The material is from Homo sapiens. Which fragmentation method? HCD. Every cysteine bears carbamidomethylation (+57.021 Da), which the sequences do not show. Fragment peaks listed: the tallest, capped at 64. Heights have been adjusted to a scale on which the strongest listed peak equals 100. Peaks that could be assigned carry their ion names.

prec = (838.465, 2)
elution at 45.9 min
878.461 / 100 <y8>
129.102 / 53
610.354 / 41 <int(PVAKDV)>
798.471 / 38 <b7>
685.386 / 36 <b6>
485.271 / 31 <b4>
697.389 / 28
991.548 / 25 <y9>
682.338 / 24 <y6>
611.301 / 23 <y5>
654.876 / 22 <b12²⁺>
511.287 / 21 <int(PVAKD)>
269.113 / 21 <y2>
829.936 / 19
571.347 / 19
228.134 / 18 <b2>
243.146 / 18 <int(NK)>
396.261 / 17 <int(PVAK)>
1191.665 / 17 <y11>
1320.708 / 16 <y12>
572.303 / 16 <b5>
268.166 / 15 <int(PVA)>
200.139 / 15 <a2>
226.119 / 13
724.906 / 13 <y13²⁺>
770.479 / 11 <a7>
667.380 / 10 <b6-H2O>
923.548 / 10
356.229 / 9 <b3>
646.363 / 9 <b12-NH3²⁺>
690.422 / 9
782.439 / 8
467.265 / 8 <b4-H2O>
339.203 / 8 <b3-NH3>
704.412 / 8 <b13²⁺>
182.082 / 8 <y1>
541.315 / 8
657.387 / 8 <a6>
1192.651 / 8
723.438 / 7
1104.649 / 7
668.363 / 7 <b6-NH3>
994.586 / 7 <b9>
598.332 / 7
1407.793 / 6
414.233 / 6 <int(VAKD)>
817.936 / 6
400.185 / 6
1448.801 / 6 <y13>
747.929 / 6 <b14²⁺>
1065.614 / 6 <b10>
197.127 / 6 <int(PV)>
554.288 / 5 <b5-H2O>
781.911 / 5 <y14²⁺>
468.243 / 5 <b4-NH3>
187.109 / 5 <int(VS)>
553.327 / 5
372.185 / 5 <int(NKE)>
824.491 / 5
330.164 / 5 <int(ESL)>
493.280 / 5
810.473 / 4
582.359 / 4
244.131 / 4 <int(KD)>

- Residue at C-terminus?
  Y, tyrosine.

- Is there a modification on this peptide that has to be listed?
  No, there is none to report.

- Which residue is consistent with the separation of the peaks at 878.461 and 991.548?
  The difference is 113.087, which corresponds to leucine or isoleucine (L/I), residue mass 113.084.

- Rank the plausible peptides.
  INKESLLPVAKDVSY, probability 0.99

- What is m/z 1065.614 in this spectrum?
  m/z 1065.614 corresponds to b10, i.e. the first 10 residues (INKESLLPVA), charge 1+.